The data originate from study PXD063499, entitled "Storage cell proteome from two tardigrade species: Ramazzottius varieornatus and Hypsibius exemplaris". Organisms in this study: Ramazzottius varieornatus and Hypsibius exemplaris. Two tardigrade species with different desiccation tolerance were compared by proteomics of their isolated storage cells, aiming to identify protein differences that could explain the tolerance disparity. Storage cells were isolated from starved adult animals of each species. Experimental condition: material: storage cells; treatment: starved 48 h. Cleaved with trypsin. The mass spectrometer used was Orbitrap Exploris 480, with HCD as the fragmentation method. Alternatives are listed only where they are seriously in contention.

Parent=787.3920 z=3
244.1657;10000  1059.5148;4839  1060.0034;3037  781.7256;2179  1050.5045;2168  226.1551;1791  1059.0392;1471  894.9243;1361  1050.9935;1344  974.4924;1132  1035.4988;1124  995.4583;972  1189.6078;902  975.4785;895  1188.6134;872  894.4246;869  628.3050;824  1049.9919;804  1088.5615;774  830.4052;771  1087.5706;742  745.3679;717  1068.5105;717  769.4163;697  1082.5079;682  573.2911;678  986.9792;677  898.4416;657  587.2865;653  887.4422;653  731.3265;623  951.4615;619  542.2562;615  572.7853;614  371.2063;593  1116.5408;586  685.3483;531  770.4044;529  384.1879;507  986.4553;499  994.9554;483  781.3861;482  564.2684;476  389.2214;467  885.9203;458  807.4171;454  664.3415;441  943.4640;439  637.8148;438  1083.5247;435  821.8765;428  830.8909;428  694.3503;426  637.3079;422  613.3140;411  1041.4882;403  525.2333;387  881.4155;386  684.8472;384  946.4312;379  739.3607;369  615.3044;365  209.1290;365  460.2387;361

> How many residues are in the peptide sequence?
Number of residues: 22.

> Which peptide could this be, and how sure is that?
KPYSHGVEHHTISGGAEITDPK
Estimated confidence: 0.99
Competing matches: n/a

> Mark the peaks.
209.13 b2-NH3, 226.16 b2, 244.17 y2, 371.21 b3-H2O, 389.22 b3, 460.24 y4, 613.31 b5, 628.31 b11-H2O^2, 637.31 b11^2, 637.81 b11^2+i, 684.85 b12-H2O^2, 685.35 y6-NH3, 781.39 precursor-H2O^3, 781.73 precursor-NH3^3, 881.42 b8-NH3, 885.92 b17-NH3^2, 887.44 y9, 894.42 b17^2, 894.92 b17^2+i, 898.44 b8, 974.49 y10, 1035.50 b9, 1049.99 b20-H2O^2, 1050.50 b20-NH3^2, 1059.51 y20-NH3^2, 1087.57 y11, 1116.54 y21^2, 1188.61 y12, 1189.61 y12+i

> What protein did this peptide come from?
Uncharacterized protein (RvY_04858-1, A0A1D1UT19, Ramazzottius varieornatus), residues 146 to 167.

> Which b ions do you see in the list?
b2, b3, b5, b8, b9, b11 and b17.